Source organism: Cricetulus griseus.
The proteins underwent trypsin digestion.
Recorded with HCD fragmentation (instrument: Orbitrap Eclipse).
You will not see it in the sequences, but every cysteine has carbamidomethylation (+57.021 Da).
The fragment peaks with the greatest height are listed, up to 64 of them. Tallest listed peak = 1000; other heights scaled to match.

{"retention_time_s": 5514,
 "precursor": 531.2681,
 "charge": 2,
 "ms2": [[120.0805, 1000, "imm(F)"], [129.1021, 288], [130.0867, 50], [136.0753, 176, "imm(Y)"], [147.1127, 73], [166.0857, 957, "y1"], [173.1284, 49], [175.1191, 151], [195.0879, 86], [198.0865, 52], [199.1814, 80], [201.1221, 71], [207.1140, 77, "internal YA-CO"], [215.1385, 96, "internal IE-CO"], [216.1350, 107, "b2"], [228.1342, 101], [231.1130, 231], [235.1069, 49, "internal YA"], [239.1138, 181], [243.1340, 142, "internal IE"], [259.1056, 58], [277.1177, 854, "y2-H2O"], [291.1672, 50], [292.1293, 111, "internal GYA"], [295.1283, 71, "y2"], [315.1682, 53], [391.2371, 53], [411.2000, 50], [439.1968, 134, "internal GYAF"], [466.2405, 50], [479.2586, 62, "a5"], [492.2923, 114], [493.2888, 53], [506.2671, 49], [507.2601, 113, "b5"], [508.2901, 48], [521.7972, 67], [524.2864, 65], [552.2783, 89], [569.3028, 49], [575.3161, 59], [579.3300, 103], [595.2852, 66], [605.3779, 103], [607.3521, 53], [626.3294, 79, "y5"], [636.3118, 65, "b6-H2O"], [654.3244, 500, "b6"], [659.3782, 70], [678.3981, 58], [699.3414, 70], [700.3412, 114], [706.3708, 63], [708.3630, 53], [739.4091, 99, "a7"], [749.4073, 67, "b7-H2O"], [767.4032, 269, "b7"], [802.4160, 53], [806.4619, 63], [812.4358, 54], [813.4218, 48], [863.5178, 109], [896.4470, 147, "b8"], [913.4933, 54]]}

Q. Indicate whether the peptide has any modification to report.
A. No modifications to list.

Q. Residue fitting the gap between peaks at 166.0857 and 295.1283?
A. The gap comes to 129.0426. The residue that fits is glutamate (E), residue mass 129.0426.

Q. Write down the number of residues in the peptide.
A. 9 amino acid residues.

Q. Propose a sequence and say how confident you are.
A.
#1 SKGYAFIEF (prob. 0.99)

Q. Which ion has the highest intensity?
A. The signal at m/z 120.0805 is annotated imm(F): the immonium ion of phenylalanine.

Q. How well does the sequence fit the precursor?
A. theoretical_mz=531.2687; error=-1.2 ppm.

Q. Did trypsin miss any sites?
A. Total missed: 1 (after K2).

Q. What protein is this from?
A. Nucleolin (Ncl, A0A8C2QPD9), residues 523 to 531 (shared; other genes: 3).